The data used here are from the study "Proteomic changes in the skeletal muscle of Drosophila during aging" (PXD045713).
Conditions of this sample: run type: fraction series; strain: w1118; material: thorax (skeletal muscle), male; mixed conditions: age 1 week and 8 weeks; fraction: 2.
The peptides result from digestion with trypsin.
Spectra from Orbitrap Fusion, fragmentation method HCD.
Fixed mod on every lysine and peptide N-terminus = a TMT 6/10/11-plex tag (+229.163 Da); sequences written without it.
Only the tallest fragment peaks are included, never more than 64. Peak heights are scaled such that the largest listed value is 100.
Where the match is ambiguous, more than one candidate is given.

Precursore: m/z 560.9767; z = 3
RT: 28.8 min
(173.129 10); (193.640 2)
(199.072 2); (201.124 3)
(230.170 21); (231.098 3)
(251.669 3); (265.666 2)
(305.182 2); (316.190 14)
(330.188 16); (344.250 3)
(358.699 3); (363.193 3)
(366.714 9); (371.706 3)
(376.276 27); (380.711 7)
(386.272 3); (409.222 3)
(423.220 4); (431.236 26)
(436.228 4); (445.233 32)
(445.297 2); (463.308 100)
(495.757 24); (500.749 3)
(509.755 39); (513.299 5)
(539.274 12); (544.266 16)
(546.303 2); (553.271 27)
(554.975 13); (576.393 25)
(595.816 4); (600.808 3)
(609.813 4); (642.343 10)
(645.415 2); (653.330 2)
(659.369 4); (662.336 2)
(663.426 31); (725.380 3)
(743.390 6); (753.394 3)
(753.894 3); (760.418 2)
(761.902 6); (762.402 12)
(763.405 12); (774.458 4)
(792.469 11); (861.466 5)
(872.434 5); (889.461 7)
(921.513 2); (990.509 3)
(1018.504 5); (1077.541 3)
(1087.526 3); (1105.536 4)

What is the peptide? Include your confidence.
1) RGSETEESLSK - high, 99%

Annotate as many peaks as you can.
  173.13 internal SL-CO
  193.64 b1++
  201.12 internal SL
  230.17 intact tag
  231.10 internal ET
  265.67 b3++
  330.19 b4++
  371.71 b5-H2O++
  376.28 y1
  380.71 b5++
  386.27 b1
  436.23 b6-H2O++
  445.23 b6++
  445.30 y2-H2O
  463.31 y2
  500.75 b7-H2O++
  509.76 b7++
  513.30 b3-NH3
  544.27 b8-H2O++
  553.27 b8++
  554.98 precursor-H2O+++
  576.39 y3
  600.81 b9-H2O++
  609.81 b9++
  642.34 b4-NH3
  645.42 y4-H2O
  653.33 b10++
  659.37 b4
  663.43 y4
  743.39 b5-NH3
  760.42 b5
  774.46 y5-H2O
  792.47 y5
  861.47 a6
  872.43 b6-NH3
  889.46 b6
  921.51 y6
  990.51 a7
  1018.50 b7
  1077.54 a8
  1087.53 b8-H2O
  1105.54 b8

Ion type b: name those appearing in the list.
b1, b3, b4, b5, b6, b7, b8, b9 and b10.

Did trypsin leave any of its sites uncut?
1 skipped, after R1.

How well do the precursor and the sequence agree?
With a calculated m/z of 560.9771, the error comes to -0.8 ppm.

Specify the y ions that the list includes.
y1, y2, y3, y4, y5 and y6.